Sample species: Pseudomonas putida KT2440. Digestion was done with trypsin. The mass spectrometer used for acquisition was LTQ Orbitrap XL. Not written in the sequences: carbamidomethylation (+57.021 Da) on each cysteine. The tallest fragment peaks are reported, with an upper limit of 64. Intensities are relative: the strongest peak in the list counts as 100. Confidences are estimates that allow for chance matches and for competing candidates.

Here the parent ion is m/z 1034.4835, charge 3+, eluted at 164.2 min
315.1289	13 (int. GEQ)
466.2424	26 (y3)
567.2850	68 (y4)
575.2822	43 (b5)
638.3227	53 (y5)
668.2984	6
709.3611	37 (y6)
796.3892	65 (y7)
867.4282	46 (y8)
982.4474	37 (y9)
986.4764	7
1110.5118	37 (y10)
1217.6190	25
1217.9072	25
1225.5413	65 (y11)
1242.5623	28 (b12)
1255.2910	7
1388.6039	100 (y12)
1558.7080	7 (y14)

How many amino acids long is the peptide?
It contains 29 residues.

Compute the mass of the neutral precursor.
(m/z − 1.00728) × 3 = 3100.429 Da.

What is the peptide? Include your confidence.
LFGEQPQADAGQLSTGIYDQDASAATYQR (prob. 0.99)